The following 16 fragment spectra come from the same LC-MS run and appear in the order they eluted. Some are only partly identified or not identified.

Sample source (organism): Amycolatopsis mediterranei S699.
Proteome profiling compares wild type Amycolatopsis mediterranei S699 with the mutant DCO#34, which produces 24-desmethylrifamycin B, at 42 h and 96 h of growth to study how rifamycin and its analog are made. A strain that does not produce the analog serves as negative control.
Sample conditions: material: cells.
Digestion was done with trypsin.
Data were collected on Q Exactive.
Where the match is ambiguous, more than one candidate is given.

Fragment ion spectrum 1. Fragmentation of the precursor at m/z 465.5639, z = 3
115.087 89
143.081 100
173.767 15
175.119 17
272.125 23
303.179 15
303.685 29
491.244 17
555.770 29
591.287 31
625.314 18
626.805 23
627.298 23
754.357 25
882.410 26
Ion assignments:
175.119	y1+
303.179	y2+
625.314	y4+
754.357	y5+
882.410	y6+
491.244	y7++
555.770	y8++
591.287	y9++
626.805	y10++
143.081	b2+
115.087	a2+
272.125	internal AAE
Interpretation: AAAAEVQEQH[Carbamidomethyl]QR - 65%; AAAAEVQE[Carbamidomethyl]QHQR - 5%; another sequence or form - 30%

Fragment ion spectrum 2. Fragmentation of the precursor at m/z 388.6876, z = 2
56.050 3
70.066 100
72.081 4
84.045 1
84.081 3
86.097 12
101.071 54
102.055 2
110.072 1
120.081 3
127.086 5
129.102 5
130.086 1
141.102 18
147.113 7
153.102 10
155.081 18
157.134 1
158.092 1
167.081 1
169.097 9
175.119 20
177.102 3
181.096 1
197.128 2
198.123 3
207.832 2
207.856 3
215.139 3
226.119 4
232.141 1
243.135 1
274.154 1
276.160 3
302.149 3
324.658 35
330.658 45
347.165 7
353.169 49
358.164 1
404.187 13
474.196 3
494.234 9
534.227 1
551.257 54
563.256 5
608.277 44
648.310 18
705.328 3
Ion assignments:
175.119	y1+
347.165	y2+
404.187	y3+
551.257	y4+
608.277	y5+
705.328	y6+
353.169	y6++
169.097	b2+
226.119	b3+
158.092	y1-NH3+
534.227	y4-NH3+
141.102	a2+
198.123	a3+
127.086	internal PG-CO
155.081	internal PG
302.149	internal PGF
70.066	P immonium
120.081	F immonium
Interpretation: APGFGD[Carbamidomethyl]R - 75%; another sequence or form - 25%

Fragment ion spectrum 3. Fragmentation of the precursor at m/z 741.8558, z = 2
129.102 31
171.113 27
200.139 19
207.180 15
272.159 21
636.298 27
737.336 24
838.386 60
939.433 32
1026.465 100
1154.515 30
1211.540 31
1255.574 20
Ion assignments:
636.298	y5+
737.336	y6+
838.386	y7+
939.433	y8+
1026.465	y9+
1154.515	y10+
1211.540	y11+
171.113	b2+
272.159	b3+
Interpretation: VATGQSTTTSTTD[Carbamidomethyl]R - 70%; another sequence or form - 30%

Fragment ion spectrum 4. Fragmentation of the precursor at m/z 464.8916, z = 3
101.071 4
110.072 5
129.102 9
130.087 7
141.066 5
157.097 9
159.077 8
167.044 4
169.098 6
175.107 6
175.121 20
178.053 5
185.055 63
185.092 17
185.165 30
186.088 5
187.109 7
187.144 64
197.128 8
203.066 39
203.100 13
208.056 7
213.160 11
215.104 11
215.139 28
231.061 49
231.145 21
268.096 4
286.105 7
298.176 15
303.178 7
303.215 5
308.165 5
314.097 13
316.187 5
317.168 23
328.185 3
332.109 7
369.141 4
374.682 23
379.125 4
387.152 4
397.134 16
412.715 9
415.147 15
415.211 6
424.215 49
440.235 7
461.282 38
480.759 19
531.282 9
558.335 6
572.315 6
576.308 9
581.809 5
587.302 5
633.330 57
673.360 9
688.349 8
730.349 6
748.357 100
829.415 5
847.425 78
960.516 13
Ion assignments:
633.330	y6+
317.168	y6++
748.357	y7+
374.682	y7++
847.425	y8+
424.215	y8++
960.516	y9+
480.759	y9++
531.282	y10++
332.109	b3+
129.102	y1-H2O+
130.087	y1-NH3+
730.349	y7-H2O+
829.415	y8-H2O+
415.211	y8-H2O++
314.097	b3-H2O+
415.147	b4-H2O+
187.144	internal TL-CO
197.128	internal TL-H2O
215.139	internal TL
328.185	internal LVD
Interpretation: DTDTLVDMANGLK - 60%; another sequence or form - 40%

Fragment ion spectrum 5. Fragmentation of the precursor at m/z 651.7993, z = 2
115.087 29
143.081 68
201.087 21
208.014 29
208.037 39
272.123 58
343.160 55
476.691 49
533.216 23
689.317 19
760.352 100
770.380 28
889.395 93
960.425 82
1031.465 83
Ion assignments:
533.216	y6+
689.317	y7+
760.352	y8+
889.395	y9+
960.425	y10+
1031.465	y11+
143.081	b2+
272.123	b3+
343.160	b4+
770.380	b8+
115.087	a2+
201.087	internal AE
Interpretation: AAEAAEARPGTSGD - 99%
Mass error: -0.6 ppm; Backbone bonds with an ion: 7 of 13; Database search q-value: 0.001; Protein: 6-deoxyerythronolide-B synthase (RAM_03165, A0A9R0NR65); Specificity: one end was not made by the enzyme; Order taken from the database: P9-D14

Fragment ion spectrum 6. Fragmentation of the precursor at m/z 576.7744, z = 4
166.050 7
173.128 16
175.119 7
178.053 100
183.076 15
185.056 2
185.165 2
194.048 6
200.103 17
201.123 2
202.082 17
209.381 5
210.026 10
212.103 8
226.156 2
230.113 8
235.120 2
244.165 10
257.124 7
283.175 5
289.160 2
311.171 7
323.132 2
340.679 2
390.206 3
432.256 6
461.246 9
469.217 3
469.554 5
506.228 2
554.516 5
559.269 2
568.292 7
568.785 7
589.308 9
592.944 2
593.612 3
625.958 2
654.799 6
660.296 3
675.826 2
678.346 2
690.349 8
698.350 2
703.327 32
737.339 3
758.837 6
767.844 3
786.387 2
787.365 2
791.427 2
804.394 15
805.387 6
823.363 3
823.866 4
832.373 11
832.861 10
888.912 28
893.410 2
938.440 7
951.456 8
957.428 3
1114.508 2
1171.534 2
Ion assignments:
175.119	y1+
432.256	y4+
698.350	y6+
957.428	y8+
1171.534	y10+
654.799	y11++
703.327	y12++
469.217	y12+++
767.844	y13++
832.373	y14++
888.912	y15++
592.944	y15+++
938.440	y16++
625.958	y16+++
200.103	b2+
257.124	b3+
340.679	y6-H2O++
758.837	y13-H2O++
823.363	y14-H2O++
823.866	y14-NH3++
183.076	b2-NH3+
212.103	internal GAT-H2O
230.113	internal GAT
469.554	y12+++ isotope
Interpretation: AQGATVLEEPHDVSD[Carbamidomethyl]EHGTVR - 35%; AQGATVLEEPHDVSDEH[Carbamidomethyl]GTVR - 15%; AQGATVLEEPHDVSDE[Carbamidomethyl]HGTVR - 10%; AQGATVLEEPH[Carbamidomethyl]DVSDEHGTVR - 5%; another sequence or form - 35%

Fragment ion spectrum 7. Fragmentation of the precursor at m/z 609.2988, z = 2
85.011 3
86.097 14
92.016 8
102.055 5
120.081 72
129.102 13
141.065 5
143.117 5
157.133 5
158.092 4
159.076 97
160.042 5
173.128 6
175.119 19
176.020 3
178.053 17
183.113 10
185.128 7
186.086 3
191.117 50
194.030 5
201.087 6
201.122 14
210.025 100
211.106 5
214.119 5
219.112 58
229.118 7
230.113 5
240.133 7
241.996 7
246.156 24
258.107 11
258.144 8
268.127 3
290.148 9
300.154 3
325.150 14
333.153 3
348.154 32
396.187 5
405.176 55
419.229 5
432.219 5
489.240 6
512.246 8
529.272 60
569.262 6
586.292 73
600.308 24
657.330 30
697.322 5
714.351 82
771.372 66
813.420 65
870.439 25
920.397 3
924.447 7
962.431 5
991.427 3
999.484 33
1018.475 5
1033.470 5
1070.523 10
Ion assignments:
175.119	y1+
246.156	y2+
432.219	y4+
529.272	y5+
600.308	y6+
714.351	y7+
813.420	y8+
999.484	y9+
1070.523	y10+
219.112	b2+
405.176	b3+
158.092	y1-NH3+
512.246	y5-NH3+
697.322	y7-NH3+
191.117	a2+
186.086	internal NA
201.087	internal EA
214.119	internal VN
230.113	internal AE[Carbamidomethyl]-CO
258.107	internal AE[Carbamidomethyl]
102.055	E immonium
120.081	F immonium
Interpretation: FAE[Carbamidomethyl]VNAPGEAR - 65%; FAEVNAPGE[Carbamidomethyl]AR - 10%; another sequence or form - 25%

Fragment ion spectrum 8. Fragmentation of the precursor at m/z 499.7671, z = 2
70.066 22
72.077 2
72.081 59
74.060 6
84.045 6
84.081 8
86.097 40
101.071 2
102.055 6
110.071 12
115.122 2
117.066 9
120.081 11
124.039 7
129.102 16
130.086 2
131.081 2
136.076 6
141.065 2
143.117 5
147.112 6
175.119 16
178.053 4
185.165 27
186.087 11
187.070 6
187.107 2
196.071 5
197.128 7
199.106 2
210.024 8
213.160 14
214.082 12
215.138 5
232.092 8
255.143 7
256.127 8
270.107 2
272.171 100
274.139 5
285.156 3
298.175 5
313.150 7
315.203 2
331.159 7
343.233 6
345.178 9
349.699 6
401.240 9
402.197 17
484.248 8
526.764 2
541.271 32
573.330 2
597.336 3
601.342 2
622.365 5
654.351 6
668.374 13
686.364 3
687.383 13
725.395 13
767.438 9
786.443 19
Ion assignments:
175.119	y1+
272.171	y2+
484.248	y4+
597.336	y5+
668.374	y6+
767.438	y7+
232.092	b2+
331.159	b3+
402.197	b4+
255.143	y2-NH3+
214.082	b2-H2O+
313.150	b3-H2O+
117.066	a1+
187.107	internal SV
70.066	P immonium
72.081	V immonium
86.097	L/I immonium
Interpretation: [Carbamidomethyl]-SSVAIPDPR - 70%; another sequence or form - 30%

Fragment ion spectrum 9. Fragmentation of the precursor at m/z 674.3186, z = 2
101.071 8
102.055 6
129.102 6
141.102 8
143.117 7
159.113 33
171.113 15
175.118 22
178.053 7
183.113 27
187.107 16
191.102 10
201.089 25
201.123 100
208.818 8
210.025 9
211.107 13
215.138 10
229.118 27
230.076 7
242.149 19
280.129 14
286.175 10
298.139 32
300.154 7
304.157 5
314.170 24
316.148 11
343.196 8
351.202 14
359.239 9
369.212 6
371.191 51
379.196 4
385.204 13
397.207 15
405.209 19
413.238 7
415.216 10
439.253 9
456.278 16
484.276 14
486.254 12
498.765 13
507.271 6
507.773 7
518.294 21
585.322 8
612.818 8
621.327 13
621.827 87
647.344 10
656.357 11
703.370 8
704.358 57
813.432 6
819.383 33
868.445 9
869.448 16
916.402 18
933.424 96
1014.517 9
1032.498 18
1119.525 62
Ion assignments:
175.118	y1+
304.157	y2+
405.209	y3+
518.294	y4+
647.344	y5+
704.358	y6+
819.383	y7+
933.424	y8+
1032.498	y9+
1119.525	y10+
229.118	b2+
316.148	b3+
415.216	b4+
916.402	y8-NH3+
211.107	b2-H2O+
298.139	b3-H2O+
397.207	b4-H2O+
102.055	a1+
201.123	a2+
159.113	internal VS-CO
187.107	internal VS
215.138	internal LT
230.076	internal ND
286.175	internal VSV
300.154	internal GEL
Interpretation: EVSVNDGELTER - 90%
Mass error: -6.5 ppm; Backbone bonds with an ion: 10 of 11; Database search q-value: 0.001; Protein: Trigger factor (tig, A0A9R0UC52); Specificity: one end was not made by the enzyme; Order taken from the database: E1-V2

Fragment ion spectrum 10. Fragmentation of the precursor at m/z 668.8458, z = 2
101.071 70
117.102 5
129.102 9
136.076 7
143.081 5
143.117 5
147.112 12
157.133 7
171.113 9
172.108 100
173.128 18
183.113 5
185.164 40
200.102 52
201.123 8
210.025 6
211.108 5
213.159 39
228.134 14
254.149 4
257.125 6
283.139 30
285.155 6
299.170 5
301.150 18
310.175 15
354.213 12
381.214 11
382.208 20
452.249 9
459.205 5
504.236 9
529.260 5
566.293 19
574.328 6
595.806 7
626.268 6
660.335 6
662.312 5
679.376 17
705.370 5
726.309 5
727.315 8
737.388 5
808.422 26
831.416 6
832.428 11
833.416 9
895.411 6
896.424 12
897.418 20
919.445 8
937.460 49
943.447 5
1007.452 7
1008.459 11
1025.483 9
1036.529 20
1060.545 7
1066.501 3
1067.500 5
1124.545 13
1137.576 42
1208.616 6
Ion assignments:
147.112	y1+
310.175	y2+
381.214	y3+
452.249	y4+
566.293	y5+
679.376	y6+
808.422	y7+
937.460	y8+
1036.529	y9+
1137.576	y10+
1208.616	y11+
200.102	b2+
301.150	b3+
529.260	b5+
129.102	y1-H2O+
919.445	y8-H2O+
595.806	y11-H2O++
283.139	b3-H2O+
382.208	b4-H2O+
101.071	a1+
172.108	a2+
143.081	internal AA
173.128	internal TV-CO
183.113	internal TV-H2O
201.123	internal TV
228.134	internal IN
257.125	internal NAA
299.170	internal INA
459.205	internal TVEE
136.076	Y immonium
Interpretation: [Carbamidomethyl]-AATVEEINAAYK - 80%; another sequence or form - 20%

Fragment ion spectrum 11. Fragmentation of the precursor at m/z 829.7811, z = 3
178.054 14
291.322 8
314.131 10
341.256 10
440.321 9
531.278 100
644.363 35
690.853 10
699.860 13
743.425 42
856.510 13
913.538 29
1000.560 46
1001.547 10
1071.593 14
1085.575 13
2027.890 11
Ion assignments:
531.278	y5+
644.363	y6+
743.425	y7+
856.510	y8+
913.538	y9+
1000.560	y10+
1071.593	y11+
341.256	b3+
440.321	b4+
1085.575	b10+
699.860	b13-H2O++
314.131	internal PDT
Interpretation: KIVVQTSEAEETTASGLVIPDTAK - 90%
Mass error: +4.0 ppm; Backbone bonds with an ion: 10 of 23; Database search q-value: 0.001; Protein: Co-chaperonin GroES (groES, A0A9R0U660); Specificity: one end was not made by the enzyme; Order taken from the database: K1-V3, Q5-E10, E11-T13, P20-K24

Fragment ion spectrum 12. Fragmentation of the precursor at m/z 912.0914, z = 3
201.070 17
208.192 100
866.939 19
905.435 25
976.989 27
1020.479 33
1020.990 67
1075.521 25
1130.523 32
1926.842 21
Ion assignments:
905.435	y9+
1075.521	y11+
866.939	y18++
976.989	y20++
1020.479	y21++
1130.523	y23++
Interpretation: GSVDDGYSGYAATTAIEAVHAAGGEHAR via the M+1 peak - 60%; another sequence or form - 40%

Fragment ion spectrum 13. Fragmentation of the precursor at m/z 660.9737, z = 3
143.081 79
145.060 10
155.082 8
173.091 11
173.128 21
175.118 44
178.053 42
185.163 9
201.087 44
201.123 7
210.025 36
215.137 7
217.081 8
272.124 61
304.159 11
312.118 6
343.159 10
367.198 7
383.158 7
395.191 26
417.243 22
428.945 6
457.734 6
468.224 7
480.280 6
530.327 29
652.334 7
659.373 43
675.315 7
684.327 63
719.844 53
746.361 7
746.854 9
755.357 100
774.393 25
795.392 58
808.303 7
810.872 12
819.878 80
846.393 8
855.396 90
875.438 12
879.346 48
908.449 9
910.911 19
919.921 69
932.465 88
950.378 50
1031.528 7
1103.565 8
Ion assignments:
175.118	y1+
304.159	y2+
417.243	y3+
530.327	y4+
659.373	y5+
774.393	y6+
875.438	y7+
932.465	y8+
1031.528	y9+
684.327	y13++
719.844	y14++
755.357	y15++
819.878	y16++
855.396	y17++
919.921	y18++
143.081	b2+
272.124	b3+
343.159	b4+
879.346	b10+
950.378	b11+
457.734	y8-H2O++
675.315	y13-H2O++
746.361	y15-H2O++
746.854	y15-NH3++
810.872	y16-H2O++
846.393	y17-H2O++
910.911	y18-H2O++
173.091	internal AE-CO
201.087	internal AE
217.081	internal TD
Interpretation: AAEAEAAGADAVGTDELIER, carrying a sodium ion in place of a proton (+21.982 Da) at an undetermined site - 90%
Protein: Large ribosomal subunit protein uL1 (rplA, A0A9R0NR46)

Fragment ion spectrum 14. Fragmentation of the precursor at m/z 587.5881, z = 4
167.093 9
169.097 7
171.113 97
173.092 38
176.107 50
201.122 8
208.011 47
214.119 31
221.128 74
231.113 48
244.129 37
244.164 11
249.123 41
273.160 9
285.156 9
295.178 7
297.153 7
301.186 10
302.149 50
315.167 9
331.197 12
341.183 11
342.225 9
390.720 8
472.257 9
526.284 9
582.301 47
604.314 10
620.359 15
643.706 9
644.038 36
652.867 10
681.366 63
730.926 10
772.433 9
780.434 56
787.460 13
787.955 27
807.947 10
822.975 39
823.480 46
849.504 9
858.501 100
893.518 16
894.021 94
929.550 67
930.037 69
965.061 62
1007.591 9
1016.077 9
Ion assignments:
244.164	y2+
331.197	y3+
582.301	y5+
681.366	y6+
341.183	y6++
780.434	y7+
390.720	y7++
893.518	y8+
652.867	y13++
730.926	y14++
787.460	y15++
822.975	y16++
858.501	y17++
894.021	y18++
929.550	y19++
965.061	y20++
643.706	y20+++
171.113	b2+
849.504	y17-H2O++
472.257	b5-H2O+
173.092	internal TA
201.122	internal SL
214.119	internal AAA
221.128	internal FT-CO
231.113	internal FT-H2O
244.129	internal TAA
249.123	internal FT
285.156	internal AAAA
315.167	internal TAAA
823.480	y16++ isotope
Interpretation: AVFTAAAAAIRPGGSLLVVGH[Carbamidomethyl]SPK - 75%; another sequence or form - 25%

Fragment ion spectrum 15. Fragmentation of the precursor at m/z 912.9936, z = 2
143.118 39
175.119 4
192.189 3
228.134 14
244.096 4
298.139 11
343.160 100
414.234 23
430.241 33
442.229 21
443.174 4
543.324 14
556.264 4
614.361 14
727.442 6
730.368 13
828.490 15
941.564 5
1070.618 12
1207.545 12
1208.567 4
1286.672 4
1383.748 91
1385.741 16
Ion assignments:
175.119	y1+
430.241	y4+
543.324	y5+
614.361	y6+
727.442	y7+
828.490	y8+
941.564	y9+
1070.618	y10+
1383.748	y13+
228.134	b2+
343.160	b3+
442.229	b4+
143.118	a1+
414.234	a4+
443.174	internal PTDE
556.264	internal PTDEL
Interpretation: [Carbamidomethyl]-IGDVPTDELTLALPASR - 70%; another sequence or form - 30%

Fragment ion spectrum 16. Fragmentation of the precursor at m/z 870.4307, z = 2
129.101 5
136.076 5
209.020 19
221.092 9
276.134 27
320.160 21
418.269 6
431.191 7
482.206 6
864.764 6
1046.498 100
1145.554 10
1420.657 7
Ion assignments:
418.269	y4+
1046.498	y10+
221.092	b2+
320.160	b3+
129.101	y1-H2O+
276.134	internal FQ
136.076	Y immonium
Interpretation: YGVFQVPDDETATAVK - 90%
Mass error: +3.1 ppm; Backbone bonds with an ion: 4 of 15; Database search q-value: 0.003; Protein: Oxidoreductase (RAM_34775, A0A9R0P331); Specificity: one end was not made by the enzyme; Order taken from the database: Y1-G2, F4-V6, P7-A12, T13-K16